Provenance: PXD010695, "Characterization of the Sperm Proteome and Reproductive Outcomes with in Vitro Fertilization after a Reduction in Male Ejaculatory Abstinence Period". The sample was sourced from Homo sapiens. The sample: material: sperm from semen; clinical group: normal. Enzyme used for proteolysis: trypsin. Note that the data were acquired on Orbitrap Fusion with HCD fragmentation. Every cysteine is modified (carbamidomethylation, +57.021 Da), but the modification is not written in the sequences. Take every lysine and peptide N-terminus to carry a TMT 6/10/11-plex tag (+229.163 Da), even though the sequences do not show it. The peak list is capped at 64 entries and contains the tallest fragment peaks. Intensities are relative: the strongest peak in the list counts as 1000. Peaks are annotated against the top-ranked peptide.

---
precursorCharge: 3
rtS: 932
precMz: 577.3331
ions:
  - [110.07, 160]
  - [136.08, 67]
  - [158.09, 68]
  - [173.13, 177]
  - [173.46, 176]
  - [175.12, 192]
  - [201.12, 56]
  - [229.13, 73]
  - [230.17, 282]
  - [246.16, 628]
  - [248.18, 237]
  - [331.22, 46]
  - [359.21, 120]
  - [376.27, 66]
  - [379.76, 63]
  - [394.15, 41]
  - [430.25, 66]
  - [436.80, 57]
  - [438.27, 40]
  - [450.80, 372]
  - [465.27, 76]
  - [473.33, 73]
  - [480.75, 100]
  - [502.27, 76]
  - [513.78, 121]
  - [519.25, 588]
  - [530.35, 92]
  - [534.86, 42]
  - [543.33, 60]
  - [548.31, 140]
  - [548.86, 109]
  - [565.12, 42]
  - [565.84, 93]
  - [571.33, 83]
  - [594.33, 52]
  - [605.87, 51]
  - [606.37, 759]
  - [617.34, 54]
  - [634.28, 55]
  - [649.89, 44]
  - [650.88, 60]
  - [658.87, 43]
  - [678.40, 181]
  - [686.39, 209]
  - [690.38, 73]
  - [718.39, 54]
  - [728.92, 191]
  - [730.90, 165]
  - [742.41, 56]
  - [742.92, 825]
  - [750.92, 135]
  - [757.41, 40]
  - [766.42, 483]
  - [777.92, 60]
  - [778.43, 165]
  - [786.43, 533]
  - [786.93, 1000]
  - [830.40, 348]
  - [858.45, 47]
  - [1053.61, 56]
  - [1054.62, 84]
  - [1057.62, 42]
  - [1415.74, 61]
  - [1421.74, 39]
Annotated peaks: 175.12 y1 +R, 246.16 y2 +A, 519.25 y5 +SGE, 634.28 y6 +D, 830.40 y8 +PV, 594.33 y9++ +K, 650.88 y10++ +L, 686.39 y11++ +A, 359.21 b1 +E, 430.25 b2 +A, 543.33 b3 +L, 450.80 b4++ +K, 548.86 b6++ +PV, 606.37 b7++ +D, 649.89 b8++ +S, 678.40 b9++ +G, 742.92 b10++ +E, 778.43 b11++ +A, 158.09 y1-NH3, 229.13 y2-NH3, 331.22 a1, 571.33 precursor-H2O+++, 230.17 cleaved tag
Best hit: EALKPVDSGEAR [confident]
Molecular formula: C69[13C]8H130N18[15N]2O24
Theoretical neutral mass: 1728.9776 Da
Mass error: -0.1 ppm
Matched intensity: 51%
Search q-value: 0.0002
Protein's organism: Homo sapiens
Neutral mass: 1728.977 Da
Order not shown by the fragments: P5-V6